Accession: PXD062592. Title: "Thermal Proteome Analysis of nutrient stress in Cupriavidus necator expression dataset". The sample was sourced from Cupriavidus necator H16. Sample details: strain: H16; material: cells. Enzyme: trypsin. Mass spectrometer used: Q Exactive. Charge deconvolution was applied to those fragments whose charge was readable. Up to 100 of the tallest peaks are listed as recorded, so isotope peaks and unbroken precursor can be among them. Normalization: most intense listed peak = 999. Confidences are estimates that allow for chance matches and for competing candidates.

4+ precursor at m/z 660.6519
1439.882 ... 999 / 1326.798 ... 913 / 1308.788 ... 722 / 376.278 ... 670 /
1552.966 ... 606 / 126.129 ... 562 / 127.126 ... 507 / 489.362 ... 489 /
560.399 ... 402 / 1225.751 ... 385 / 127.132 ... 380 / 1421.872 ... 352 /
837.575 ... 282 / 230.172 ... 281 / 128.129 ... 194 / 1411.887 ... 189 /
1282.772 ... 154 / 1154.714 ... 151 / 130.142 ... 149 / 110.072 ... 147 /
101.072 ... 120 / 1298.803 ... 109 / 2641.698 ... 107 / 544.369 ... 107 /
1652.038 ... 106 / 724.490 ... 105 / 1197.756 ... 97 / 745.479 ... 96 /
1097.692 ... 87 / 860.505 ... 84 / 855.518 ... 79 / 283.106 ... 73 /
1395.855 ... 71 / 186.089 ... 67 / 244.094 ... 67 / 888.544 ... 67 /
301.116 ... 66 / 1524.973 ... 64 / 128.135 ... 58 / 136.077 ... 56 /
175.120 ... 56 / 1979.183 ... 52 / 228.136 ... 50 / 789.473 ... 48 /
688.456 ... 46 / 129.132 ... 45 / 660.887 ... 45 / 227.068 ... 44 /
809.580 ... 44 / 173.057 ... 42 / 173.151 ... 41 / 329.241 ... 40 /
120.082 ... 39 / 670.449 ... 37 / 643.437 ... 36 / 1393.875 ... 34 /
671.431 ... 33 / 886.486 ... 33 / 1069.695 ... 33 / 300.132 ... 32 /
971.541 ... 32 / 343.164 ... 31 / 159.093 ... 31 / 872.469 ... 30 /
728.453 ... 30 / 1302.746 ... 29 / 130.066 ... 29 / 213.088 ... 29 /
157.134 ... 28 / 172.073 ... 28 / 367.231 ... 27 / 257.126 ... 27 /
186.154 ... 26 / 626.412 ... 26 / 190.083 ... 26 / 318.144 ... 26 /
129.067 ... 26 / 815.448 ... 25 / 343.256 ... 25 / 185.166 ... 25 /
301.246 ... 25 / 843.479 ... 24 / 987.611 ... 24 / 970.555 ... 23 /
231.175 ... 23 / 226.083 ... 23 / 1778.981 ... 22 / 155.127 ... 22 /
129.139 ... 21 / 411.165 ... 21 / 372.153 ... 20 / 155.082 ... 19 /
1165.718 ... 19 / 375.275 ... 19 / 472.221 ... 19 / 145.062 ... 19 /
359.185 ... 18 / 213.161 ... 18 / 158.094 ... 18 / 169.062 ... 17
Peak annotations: 101.07 Q immonium; 110.07 H immonium; 126.13 tag reporter; 127.13 tag reporter; 127.13 tag reporter; 128.13 tag reporter; 128.14 tag reporter; 129.07 int GA; 129.13 tag reporter; 129.14 tag reporter; 130.14 tag reporter; 136.08 Y immonium; 145.06 int DG-CO; 158.09 int GQ-CO; 173.06 int DG; 185.17 int LV-CO; 186.09 int GQ; 213.16 int LV; 228.14 int VQ; 230.17 cleaved tag; 231.18 cleaved tag M+1; 244.09 int QD; 257.13 int GQA; 301.12 int QDG; 318.14 int PYG; 343.16 int VQD; 367.23 b1; 372.15 int DGQA; 376.28 y1; 489.36 y2; 560.40 y3; 670.45 y4-H2O; 671.43 y4-NH3; 688.46 y4; 724.49 b2; 728.45 y5-NH3; 745.48 y5; 809.58 a3; 837.58 b3; 843.48 y6-NH3; 860.51 y6; 970.56 y7-H2O; 971.54 y7-NH3; 1069.70 a5; 1097.69 b5; 1154.71 b6; 1197.76 a7; 1225.75 b7; 1298.80 a8; 1308.79 b8-H2O; 1326.80 b8; 1411.89 a9; 1421.87 b9-H2O; 1439.88 b9; 1524.97 a10; 1552.97 b10; 1652.04 b11
Best match: [+229.1629]-HK[+229.1629]IPYGATLLVQDGQAIK[+229.1629], very strong
Mods: a TMT 6/10/11-plex tag on the N-terminus, a TMT 6/10/11-plex tag on K2 and a TMT 6/10/11-plex tag on K18
Elemental formula: C113[13C]12H206N27[15N]3O31
Monoisotopic mass: 2638.5779 Da
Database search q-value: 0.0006
Taxon: Cupriavidus necator